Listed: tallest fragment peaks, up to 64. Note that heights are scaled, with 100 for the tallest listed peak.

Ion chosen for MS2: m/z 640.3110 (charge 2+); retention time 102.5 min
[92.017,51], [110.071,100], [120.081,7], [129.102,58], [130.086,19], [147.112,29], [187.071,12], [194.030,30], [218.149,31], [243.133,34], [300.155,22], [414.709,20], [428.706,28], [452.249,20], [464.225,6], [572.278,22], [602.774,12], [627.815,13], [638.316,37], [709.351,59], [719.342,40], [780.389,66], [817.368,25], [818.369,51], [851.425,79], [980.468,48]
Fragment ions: y1 +K (147.112), y2 +A (218.149), y4 +AY (452.249), y6 +AD (638.316), y7 +A (709.351), y8 +A (780.389), y9 +A (851.425), y10 +E (980.468), b2 +AD (187.071), b3 +I (300.155), y1-18 (129.102), y1-17 (130.086), internal-IE (243.133)
Top candidate: ADIEAAAADAYAK
Probability correct: 99%
Elemental formula: C55H86N14O21
Mass error: -1.4 ppm
Matched intensity: 56%
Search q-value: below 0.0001
Protein match: ATP-dependent lipid A-core flippase (msbA, Q88D92)

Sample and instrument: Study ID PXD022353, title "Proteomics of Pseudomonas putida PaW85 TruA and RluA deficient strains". Sample source (organism): Pseudomonas putida KT2440. The sample: strain: PaW85 (KT2440 isogenic); material: whole cells; genotype: wild type; medium: M9 glucose + casamino acids; time: mid-log phase. The proteins underwent trypsin digestion. Note that the instrument was LTQ Orbitrap XL.